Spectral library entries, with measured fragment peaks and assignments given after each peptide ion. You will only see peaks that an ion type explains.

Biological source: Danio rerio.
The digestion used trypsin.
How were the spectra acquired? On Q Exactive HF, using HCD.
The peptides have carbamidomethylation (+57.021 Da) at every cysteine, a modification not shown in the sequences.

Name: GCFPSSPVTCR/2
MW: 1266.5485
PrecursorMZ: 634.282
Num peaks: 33
120.08 33 immonium F
157.10 2 int PS-CO
167.08 1 int PS-H2O
169.13 3 int PV-CO
175.12 2 y1
185.09 4 int PS
190.06 6 a2
197.13 2 int PV
217.13 3 int FP-CO
218.06 44 b2
245.13 2 int FP
254.11 4 int PSS-H2O
272.12 2 int PSS
316.66 3 y5^2
335.15 1 y2
351.17 5 y6-H2O^2
360.18 2 y6^2
365.13 4 b3
394.69 1 y7-H2O^2
436.20 4 y3
443.22 1 y8-H2O^2
452.22 23 y8^2
516.75 1 y9-H2O^2
525.76 9 y9^2
535.27 2 y4
615.30 1 y5-NH3
632.32 23 y5
719.35 13 y6
788.37 1 y7-H2O
806.38 20 y7
885.42 3 y8-H2O
903.44 100 y8
1050.51 15 y9
Assignment confidence: firm

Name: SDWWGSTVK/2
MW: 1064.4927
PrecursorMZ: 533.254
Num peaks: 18
129.10 4 y1-H2O
130.09 5 y1-NH3
147.11 10 y1
159.09 100 immonium W
175.07 13 a2
203.07 16 b2
246.18 5 y2
347.23 5 y3
371.13 4 b3-H2O
389.14 10 b3
423.71 6 y7-NH3^2
434.26 5 y4
473.27 3 y5-H2O
491.28 56 y5
659.36 3 y6-H2O
677.36 61 y6
863.44 23 y7
978.47 3 y8
Assignment confidence: firm

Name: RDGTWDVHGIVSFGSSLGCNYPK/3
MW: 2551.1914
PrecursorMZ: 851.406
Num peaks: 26
110.07 45 immonium H
120.08 19 immonium F
129.10 21 y1-H2O
130.09 12 y1-NH3
136.08 13 immonium Y
147.11 20 y1
244.17 22 y2
484.22 25 b8^2
512.73 100 b9^2
569.28 45 b10^2
618.81 30 b11^2
653.32 25 b12-H2O^2
662.32 12 b12^2
731.31 45 b6
738.32 15 y6
798.87 52 b15-H2O^2
830.38 30 b7
842.40 11 b16-H2O^2
845.41 13 precursor-H2O^3
938.45 14 y8
967.44 11 b8
1025.47 12 y9
1082.49 29 y10
1229.56 14 y11
1316.59 38 y12
1415.67 24 y13
Assignment confidence: firm

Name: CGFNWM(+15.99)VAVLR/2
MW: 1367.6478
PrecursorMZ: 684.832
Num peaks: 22
120.08 89 immonium F
133.04 37 a1
159.09 39 immonium W
175.12 60 y1
190.07 18 a2
218.06 100 b2
288.20 51 y2
337.13 24 a3
365.13 98 b3
387.27 35 y3
458.31 71 y4
479.17 23 b4
557.38 77 y5
640.42 61 y6-CH4SO
675.82 16 precursor-H2O^2
676.32 33 precursor-NH3^2
704.41 68 y6
826.49 75 y7-CH4SO
890.49 65 y7
940.54 78 y8-CH4SO
1004.54 63 y8
1087.61 23 y9-CH4SO
Assignment confidence: firm

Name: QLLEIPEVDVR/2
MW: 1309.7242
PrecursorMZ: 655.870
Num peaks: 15
175.12 27 y1
214.16 36 a2
224.14 18 b2-H2O
242.15 31 b2
274.19 57 y2
338.21 12 b3-NH3
355.24 13 b3
466.27 13 b4-H2O
467.25 12 b4-NH3
488.29 10 y4
646.86 12 precursor-H2O^2
714.38 100 y6
827.47 22 y7
956.50 41 y8
1069.60 46 y9
Assignment confidence: firm